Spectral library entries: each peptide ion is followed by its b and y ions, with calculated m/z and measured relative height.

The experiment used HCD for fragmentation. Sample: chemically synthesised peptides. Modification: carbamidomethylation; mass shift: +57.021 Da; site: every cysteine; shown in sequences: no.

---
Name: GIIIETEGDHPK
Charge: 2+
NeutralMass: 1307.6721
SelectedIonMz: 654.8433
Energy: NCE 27
msms:
- [147.113, 2, "y1"]
- [171.113, 23, "b2"]
- [244.166, 24, "y2"]
- [284.197, 96, "b3"]
- [381.224, 13, "y3"]
- [392.185, 2, "y7^2"]
- [397.281, 16, "b4"]
- [456.707, 5, "y8^2"]
- [496.251, 4, "y4"]
- [513.249, 38, "y9^2"]
- [526.324, 7, "b5"]
- [553.273, 23, "y5"]
- [569.791, 58, "y10^2"]
- [626.333, 2, "y11^2"]
- [627.371, 3, "b6"]
- [682.315, 19, "y6"]
- [756.414, 1, "b7"]
- [783.363, 64, "y7"]
- [912.406, 100, "y8"]
- [928.462, 1, "b9"]
- [1025.490, 76, "y9"]
- [1065.521, 9, "b10"]
- [1138.574, 17, "y10"]

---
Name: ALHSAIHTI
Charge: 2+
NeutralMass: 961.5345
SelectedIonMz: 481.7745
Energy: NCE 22
msms:
- [185.128, 5, "b2"]
- [233.150, 18, "y2"]
- [322.187, 30, "b3"]
- [365.703, 23, "b7^2"]
- [370.208, 7, "y3"]
- [389.714, 100, "y7^2"]
- [409.219, 7, "b4"]
- [416.227, 48, "b8^2"]
- [446.256, 9, "y8^2"]
- [480.257, 5, "b5"]
- [483.293, 2, "y4"]
- [554.330, 5, "y5"]
- [593.341, 9, "b6"]
- [641.362, 30, "y6"]
- [730.399, 14, "b7"]
- [778.421, 14, "y7"]

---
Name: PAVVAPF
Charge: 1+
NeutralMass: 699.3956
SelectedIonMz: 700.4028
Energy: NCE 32
msms:
- [166.086, 8, "y1"]
- [169.097, 60, "b2"]
- [263.139, 50, "y2"]
- [268.166, 100, "b3"]
- [334.176, 18, "y3"]
- [367.234, 64, "b4"]
- [438.271, 46, "b5"]
- [535.324, 2, "b6"]

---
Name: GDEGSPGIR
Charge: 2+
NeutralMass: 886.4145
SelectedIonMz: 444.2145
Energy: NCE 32
msms:
- [173.056, 30, "b2"]
- [175.119, 17, "y1"]
- [221.642, 27, "y4^2"]
- [265.158, 2, "y5^2"]
- [288.203, 3, "y2"]
- [302.098, 5, "b3"]
- [345.224, 17, "y3"]
- [442.277, 100, "y4"]
- [529.309, 22, "y5"]
- [586.331, 72, "y6"]
- [715.373, 21, "y7"]

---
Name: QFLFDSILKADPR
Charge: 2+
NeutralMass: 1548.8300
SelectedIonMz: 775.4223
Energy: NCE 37
msms:
- [175.119, 12, "y1"]
- [272.172, 100, "y2"]
- [276.134, 7, "b2"]
- [389.218, 6, "b3"]
- [699.415, 2, "y6"]
- [899.531, 3, "y8"]
- [1014.558, 2, "y9"]
- [1161.626, 4, "y10"]
- [1274.710, 2, "y11"]

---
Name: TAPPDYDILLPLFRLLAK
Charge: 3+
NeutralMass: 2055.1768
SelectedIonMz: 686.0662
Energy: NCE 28
msms:
- [147.113, 7, "y1"]
- [173.092, 27, "b2"]
- [218.150, 7, "y2"]
- [479.316, 60, "y8^2"]
- [535.858, 7, "y9^2"]
- [648.942, 7, "y11^2"]
- [747.488, 7, "y6"]
- [787.987, 7, "y13^2"]
- [894.027, 60, "y15^2"]
- [942.553, 100, "y16^2"]
- [957.624, 73, "y8"]
- [1070.708, 7, "y9"]

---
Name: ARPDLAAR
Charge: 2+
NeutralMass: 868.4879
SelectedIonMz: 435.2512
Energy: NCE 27
msms:
- [175.119, 35, "y1"]
- [228.146, 36, "b2"]
- [321.682, 38, "y6^2"]
- [399.733, 7, "y7^2"]
- [430.277, 58, "y4"]
- [440.225, 47, "b4"]
- [545.304, 5, "y5"]
- [553.309, 8, "b5"]
- [624.346, 19, "b6"]
- [642.357, 100, "y6"]
- [695.383, 33, "b7"]

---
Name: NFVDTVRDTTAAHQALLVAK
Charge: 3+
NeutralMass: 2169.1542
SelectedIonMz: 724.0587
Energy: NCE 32
msms:
- [147.113, 51, "y1"]
- [218.150, 76, "y2"]
- [262.119, 64, "b2"]
- [317.218, 29, "y3"]
- [361.187, 24, "b3"]
- [430.302, 16, "y4"]
- [440.274, 33, "y8^2"]
- [475.793, 11, "y9^2"]
- [511.311, 2, "y10^2"]
- [543.386, 9, "y5"]
- [575.280, 2, "b10^2"]
- [612.359, 11, "y12^2"]
- [614.424, 29, "y6"]
- [714.847, 27, "b13^2"]
- [742.482, 40, "y7"]
- [778.876, 58, "b14^2"]
- [814.395, 100, "b15^2"]
- [832.431, 11, "b7"]
- [847.981, 29, "y16^2"]
- [870.937, 91, "b16^2"]
- [879.541, 22, "y8"]
- [905.495, 64, "y17^2"]
- [927.479, 47, "b17^2"]
- [947.458, 13, "b8"]
- [950.578, 4, "y9"]
- [955.029, 89, "y18^2"]
- [977.013, 16, "b18^2"]
- [1012.532, 9, "b19^2"]
- [1021.615, 4, "y10"]
- [1149.553, 4, "b10"]
- [1220.591, 13, "b11"]
- [1291.628, 44, "b12"]
- [1428.687, 4, "b13"]

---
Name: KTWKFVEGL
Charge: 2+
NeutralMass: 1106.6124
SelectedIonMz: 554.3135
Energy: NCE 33
msms:
- [132.102, 90, "y1"]
- [189.123, 100, "y2"]
- [230.150, 17, "b2"]
- [318.166, 32, "y3"]
- [346.200, 2, "b5^2"]
- [395.734, 5, "b6^2"]
- [416.229, 37, "b3"]
- [417.234, 15, "y4"]
- [460.255, 12, "b7^2"]
- [488.766, 12, "b8^2"]
- [544.324, 32, "b4"]
- [564.303, 24, "y5"]
- [691.393, 24, "b5"]
- [692.398, 51, "y6"]
- [790.461, 34, "b6"]
- [878.477, 66, "y7"]
- [919.504, 34, "b7"]
- [976.525, 20, "b8"]
- [979.525, 63, "y8"]

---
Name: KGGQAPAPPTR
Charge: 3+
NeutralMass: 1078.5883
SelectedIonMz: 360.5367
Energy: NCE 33
msms:
- [175.119, 27, "y1"]
- [186.106, 1, "b4^2"]
- [186.124, 2, "b2"]
- [187.113, 3, "y3^2"]
- [221.624, 2, "b5^2"]
- [235.640, 36, "y4^2"]
- [243.145, 2, "b3"]
- [270.150, 2, "b6^2"]
- [276.167, 5, "y2"]
- [371.204, 15, "b4"]
- [373.219, 76, "y3"]
- [442.241, 95, "b5"]
- [453.246, 14, "b10^2"]
- [470.272, 100, "y4"]
- [539.294, 3, "b6"]
- [541.309, 14, "y5"]
- [610.331, 14, "b7"]
- [638.362, 10, "y6"]

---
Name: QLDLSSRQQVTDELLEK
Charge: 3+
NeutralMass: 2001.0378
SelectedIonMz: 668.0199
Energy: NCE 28
msms:
- [147.113, 10, "y1"]
- [242.150, 10, "b2"]
- [276.155, 10, "y2"]
- [357.177, 5, "b3"]
- [389.239, 7, "y3"]
- [502.324, 5, "y4"]
- [631.366, 7, "y5"]
- [679.867, 2, "y11^2"]
- [723.383, 32, "y12^2"]
- [746.393, 10, "y6"]
- [766.899, 93, "y13^2"]
- [823.441, 29, "y14^2"]
- [847.441, 34, "y7"]
- [880.955, 100, "y15^2"]
- [937.497, 15, "y16^2"]
- [946.509, 10, "y8"]